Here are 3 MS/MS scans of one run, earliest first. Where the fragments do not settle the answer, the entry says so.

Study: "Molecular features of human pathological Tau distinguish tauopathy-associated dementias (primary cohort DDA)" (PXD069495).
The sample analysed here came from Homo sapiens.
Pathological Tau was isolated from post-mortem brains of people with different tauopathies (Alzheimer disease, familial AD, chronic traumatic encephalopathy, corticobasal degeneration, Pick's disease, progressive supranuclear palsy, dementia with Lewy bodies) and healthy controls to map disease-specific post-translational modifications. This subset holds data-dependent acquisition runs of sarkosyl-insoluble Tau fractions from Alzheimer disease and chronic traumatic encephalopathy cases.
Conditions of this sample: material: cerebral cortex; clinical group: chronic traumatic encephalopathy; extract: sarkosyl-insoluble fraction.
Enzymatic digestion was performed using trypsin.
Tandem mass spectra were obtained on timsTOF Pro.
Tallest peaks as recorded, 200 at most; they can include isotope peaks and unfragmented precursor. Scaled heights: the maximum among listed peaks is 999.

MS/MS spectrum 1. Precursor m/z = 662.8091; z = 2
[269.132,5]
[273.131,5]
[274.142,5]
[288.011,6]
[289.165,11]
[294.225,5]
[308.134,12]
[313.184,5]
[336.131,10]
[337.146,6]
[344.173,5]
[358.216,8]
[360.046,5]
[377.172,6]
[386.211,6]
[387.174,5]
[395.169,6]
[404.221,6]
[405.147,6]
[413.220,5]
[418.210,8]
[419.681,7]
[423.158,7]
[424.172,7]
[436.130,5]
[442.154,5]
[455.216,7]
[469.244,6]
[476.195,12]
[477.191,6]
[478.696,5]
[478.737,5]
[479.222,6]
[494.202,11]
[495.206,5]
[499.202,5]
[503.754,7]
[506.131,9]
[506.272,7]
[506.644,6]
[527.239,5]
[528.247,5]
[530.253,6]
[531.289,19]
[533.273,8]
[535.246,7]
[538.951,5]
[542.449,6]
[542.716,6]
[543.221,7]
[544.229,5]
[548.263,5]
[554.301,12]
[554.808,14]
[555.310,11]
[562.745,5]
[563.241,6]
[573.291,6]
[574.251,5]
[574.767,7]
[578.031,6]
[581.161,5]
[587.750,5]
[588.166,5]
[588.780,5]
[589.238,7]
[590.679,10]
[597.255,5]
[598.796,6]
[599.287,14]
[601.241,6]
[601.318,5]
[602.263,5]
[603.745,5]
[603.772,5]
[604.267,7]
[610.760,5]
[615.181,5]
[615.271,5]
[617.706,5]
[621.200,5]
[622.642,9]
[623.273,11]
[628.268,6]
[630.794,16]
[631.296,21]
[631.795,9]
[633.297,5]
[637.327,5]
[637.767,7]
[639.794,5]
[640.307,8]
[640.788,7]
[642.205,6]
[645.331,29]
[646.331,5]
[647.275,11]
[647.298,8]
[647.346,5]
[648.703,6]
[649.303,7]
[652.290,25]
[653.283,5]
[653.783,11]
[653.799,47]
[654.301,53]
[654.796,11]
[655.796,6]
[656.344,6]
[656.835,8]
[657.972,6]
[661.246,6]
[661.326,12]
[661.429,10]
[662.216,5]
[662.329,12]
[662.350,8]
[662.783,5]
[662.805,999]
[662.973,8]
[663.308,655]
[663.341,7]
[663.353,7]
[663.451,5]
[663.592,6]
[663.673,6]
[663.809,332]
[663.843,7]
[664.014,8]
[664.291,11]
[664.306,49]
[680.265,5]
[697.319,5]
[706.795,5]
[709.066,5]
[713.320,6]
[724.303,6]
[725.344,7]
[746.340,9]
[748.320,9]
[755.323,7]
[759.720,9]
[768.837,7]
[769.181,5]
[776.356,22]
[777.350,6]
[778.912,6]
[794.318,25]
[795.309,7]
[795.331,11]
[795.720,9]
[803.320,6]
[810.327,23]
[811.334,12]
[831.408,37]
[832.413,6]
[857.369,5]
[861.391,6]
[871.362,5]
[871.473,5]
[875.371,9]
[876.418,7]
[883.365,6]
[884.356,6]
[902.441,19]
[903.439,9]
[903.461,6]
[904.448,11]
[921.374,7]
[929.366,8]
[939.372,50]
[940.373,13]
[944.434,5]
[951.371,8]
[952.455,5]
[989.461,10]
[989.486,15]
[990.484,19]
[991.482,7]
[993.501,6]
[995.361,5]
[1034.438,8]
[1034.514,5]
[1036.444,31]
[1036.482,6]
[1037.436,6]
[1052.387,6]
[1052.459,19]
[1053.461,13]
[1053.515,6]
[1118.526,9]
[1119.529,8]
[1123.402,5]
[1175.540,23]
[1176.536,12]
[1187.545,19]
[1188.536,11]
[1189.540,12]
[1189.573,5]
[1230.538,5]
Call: HGEST(-18.01)WNLENR (low, 40%); HGES(-18.01)TWNLENR (very low, 30%); HGE(-18.01)STWNLENR (very low, 20%)
Fragment ions under the best match:
289.165 y2
418.210 y3
531.289 y4
645.331 y5
831.408 y6
1187.545 y10
494.202 b5
680.265 b6
794.318 b7
1036.444 b9
476.195 b5-H2O
653.799 precursor-H2O^2
654.301 precursor-NH3^2
662.805 precursor^2
495.206 b5 iso1
646.331 y5 iso1
654.796 precursor-NH3^2 iso1
663.308 precursor^2 iso1
832.413 y6 iso1

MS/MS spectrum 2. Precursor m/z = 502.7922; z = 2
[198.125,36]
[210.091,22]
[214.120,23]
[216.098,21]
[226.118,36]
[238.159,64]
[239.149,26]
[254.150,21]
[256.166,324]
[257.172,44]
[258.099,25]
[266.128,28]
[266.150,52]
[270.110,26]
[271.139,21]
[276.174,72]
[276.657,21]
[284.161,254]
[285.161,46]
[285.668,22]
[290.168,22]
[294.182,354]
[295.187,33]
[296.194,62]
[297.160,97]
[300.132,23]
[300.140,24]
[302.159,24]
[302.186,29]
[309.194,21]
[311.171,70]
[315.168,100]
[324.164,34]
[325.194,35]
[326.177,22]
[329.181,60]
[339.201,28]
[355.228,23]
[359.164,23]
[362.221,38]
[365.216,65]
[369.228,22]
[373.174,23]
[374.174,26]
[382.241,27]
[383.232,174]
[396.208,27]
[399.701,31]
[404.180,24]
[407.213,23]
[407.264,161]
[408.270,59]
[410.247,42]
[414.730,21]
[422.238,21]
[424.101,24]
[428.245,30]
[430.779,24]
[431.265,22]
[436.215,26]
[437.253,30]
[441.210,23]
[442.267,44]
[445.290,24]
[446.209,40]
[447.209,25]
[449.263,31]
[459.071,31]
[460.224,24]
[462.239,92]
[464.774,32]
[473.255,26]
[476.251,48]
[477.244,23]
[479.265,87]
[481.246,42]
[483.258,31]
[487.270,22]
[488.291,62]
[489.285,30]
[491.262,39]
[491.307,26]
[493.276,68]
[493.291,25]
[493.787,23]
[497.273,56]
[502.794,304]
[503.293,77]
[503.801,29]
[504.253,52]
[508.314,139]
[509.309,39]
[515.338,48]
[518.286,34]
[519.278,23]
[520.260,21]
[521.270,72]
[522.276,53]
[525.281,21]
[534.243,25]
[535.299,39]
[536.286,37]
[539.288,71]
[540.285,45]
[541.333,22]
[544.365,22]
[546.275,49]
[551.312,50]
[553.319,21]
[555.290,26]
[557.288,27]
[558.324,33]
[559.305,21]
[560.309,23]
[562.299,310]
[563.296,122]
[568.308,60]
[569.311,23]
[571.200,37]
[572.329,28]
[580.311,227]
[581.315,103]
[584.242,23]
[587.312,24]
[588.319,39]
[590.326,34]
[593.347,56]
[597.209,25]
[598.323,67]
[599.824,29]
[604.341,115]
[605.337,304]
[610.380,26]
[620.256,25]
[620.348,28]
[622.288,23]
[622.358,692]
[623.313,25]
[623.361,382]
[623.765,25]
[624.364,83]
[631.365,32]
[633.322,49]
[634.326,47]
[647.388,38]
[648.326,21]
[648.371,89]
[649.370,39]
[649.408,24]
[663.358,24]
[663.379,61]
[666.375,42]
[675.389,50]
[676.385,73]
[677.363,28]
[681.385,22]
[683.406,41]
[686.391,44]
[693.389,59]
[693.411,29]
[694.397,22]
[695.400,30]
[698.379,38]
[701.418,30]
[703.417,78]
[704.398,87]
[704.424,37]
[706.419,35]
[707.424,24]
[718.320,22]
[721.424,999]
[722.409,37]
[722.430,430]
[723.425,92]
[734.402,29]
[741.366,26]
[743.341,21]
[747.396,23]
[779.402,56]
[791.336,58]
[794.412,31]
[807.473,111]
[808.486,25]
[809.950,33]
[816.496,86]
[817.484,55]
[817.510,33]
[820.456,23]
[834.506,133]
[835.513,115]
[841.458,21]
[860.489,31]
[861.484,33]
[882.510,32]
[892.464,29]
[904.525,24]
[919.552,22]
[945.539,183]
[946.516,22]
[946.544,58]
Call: ST(-18.01)LVNTLFK (low, 50%); S(-18.01)TLVNTLFK (low, 40%)
Fragment ions under the best match:
294.182 y2
407.264 y3
508.314 y4
622.358 y5
721.424 y6
834.506 y7
284.161 b3
383.232 b4
497.273 b5
598.323 b6
276.174 y2-H2O
604.341 y5-H2O
605.337 y5-NH3
703.417 y6-H2O
704.398 y6-NH3
816.496 y7-H2O
817.484 y7-NH3
266.150 b3-H2O
365.216 b4-H2O
479.265 b5-H2O
580.311 b6-H2O
693.389 b7-H2O
841.458 b8-NH3
256.166 a3
502.794 precursor^2
214.120 int. VN
216.098 int. NT
311.171 int. NTL-H2O
315.168 int. VNT
329.181 int. NTL
476.251 int. NTLF
257.172 a3 iso1
295.187 y2 iso1
408.270 y3 iso1
503.293 precursor^2 iso1
581.315 b6-H2O iso1
623.361 y5 iso1
624.364 y5 iso2
694.397 b7-H2O iso1
704.424 y6-H2O iso1
722.430 y6 iso1
835.513 y7 iso1

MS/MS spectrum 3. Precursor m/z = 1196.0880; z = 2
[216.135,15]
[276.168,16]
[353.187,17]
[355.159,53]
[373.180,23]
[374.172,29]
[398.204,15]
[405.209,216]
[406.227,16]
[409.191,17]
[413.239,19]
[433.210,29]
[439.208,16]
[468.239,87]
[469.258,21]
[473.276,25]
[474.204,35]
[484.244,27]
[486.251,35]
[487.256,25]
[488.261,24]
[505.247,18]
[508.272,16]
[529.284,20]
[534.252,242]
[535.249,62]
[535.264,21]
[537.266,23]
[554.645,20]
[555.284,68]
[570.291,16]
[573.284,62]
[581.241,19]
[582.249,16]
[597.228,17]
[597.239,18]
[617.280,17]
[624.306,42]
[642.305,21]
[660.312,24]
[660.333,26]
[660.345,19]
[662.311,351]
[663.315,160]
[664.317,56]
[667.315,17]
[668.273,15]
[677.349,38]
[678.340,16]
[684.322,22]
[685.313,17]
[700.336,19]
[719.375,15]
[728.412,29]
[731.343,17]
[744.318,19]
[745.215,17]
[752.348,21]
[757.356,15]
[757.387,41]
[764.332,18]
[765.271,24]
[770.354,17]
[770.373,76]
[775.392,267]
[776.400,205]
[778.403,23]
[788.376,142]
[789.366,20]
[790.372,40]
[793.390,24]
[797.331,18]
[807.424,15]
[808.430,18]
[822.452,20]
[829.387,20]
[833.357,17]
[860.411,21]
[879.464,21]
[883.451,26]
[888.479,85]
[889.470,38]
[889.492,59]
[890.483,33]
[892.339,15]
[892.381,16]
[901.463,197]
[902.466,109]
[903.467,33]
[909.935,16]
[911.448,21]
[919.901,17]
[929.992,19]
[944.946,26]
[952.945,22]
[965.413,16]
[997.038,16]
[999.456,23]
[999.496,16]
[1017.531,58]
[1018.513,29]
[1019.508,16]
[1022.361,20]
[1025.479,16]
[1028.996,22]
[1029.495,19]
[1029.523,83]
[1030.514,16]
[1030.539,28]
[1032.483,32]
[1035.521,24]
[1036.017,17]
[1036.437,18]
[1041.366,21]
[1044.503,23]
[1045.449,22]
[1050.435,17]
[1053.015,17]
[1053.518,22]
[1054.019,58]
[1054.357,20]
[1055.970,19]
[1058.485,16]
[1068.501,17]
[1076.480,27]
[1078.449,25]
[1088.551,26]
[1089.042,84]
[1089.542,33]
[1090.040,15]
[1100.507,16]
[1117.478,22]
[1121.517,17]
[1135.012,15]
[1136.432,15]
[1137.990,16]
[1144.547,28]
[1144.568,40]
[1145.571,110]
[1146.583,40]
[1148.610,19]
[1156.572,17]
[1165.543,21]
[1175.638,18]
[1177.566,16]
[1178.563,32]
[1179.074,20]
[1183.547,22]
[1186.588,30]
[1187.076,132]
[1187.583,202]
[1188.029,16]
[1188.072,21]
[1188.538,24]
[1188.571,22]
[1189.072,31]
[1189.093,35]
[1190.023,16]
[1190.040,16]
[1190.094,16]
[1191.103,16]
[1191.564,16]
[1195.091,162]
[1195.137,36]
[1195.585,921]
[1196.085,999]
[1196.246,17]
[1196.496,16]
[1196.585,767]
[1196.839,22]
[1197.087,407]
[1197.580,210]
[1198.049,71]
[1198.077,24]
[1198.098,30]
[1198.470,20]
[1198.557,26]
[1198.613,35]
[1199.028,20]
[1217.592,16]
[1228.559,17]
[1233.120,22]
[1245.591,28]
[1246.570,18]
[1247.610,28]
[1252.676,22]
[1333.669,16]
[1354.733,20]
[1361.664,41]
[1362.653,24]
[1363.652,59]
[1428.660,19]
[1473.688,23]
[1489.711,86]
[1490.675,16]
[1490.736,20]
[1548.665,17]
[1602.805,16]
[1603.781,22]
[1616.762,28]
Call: DVASLSSQLQDTQELLQEETR via the M+1 peak (fairly high, 85%)
Modified residues: none
Theoretical neutral mass: 2389.1609 Da
Fragment ions:
276.168 y2
405.209 y3
534.252 y4
662.311 y5
775.392 y6
888.479 y7
1017.531 y8
1145.571 y9
1361.664 y11
1489.711 y12
1602.805 y13
1053.015 y18^2
1088.551 y19^2
486.251 b5
573.284 b6
660.312 b7
788.376 b8
901.463 b9
1029.523 b10
1144.547 b11
1245.591 b12
757.387 y6-H2O
999.496 y8-H2O
793.390 y13-NH3^2
1044.503 y18-NH3^2
355.159 b4-H2O
468.239 b5-H2O
555.284 b6-H2O
642.305 b7-H2O
770.373 b8-H2O
883.451 b9-H2O
1228.559 b12-NH3
1217.592 a12
1186.588 precursor-H2O^2
1187.076 precursor-NH3^2
1195.585 precursor^2
663.315 y5 iso1
664.317 y5 iso2
776.400 y6 iso1
902.466 b9 iso1
903.467 b9 iso2
1053.518 y18^2 iso1
1146.583 y9 iso1
1187.583 precursor-NH3^2 iso1
1196.085 precursor^2 iso1
1196.585 precursor^2 iso2
1197.087 precursor^2 iso3